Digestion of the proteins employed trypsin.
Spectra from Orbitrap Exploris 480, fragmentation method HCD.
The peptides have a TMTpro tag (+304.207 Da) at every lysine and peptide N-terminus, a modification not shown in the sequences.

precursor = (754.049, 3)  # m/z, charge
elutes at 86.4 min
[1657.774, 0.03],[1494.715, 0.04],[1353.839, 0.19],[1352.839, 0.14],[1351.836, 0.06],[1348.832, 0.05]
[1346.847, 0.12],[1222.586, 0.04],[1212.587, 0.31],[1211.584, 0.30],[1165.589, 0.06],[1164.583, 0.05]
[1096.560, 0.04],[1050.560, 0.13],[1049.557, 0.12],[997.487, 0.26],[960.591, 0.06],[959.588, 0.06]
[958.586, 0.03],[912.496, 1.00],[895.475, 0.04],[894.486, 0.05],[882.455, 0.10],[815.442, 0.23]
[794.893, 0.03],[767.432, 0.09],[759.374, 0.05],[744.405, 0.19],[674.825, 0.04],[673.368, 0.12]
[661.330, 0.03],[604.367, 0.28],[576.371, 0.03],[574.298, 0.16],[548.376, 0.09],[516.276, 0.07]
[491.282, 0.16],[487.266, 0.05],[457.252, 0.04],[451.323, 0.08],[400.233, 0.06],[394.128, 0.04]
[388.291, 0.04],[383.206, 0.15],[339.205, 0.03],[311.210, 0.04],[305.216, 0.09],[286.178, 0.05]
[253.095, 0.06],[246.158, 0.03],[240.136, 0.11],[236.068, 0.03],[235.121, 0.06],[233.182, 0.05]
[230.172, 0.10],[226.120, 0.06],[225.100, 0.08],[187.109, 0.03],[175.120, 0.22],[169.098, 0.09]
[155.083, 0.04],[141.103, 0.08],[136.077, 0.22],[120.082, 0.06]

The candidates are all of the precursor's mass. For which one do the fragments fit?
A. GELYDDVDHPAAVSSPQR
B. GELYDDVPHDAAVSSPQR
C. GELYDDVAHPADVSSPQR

Candidate A: GELYDDVDHPAAVSSPQR.

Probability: 99%
Fragment assignments: 912.496 y9, 1212.587 b8 isotope, 1211.584 b8, 604.367 b3, 997.487 b6, 815.442 y8, 136.077 imm Y, 175.120 y1, 744.405 y7, 574.298 y5, 491.282 b2, 383.206 y3-NH3, 1050.560 y10 isotope, 673.368 y6, 1049.557 y10, 240.136 internal-PAA, 882.455 b5, 305.216 cleaved tag, 767.432 b4, 169.098 internal-PA, 225.100 internal-DH-CO, 141.103 internal-PA-CO, 516.276 y10-H2O++, 253.095 internal-DH, 226.120 internal-PQ, 1165.589 y11 isotope, 400.233 y3, 235.121 internal-HP, 1164.583 y11, 487.266 y4, 894.486 y9-H2O, 674.825 b9++, 1096.560 b7, 394.128 internal-YDD, 895.475 y9-NH3, 576.371 a3, 339.205 internal-PAAV, 187.109 internal-VS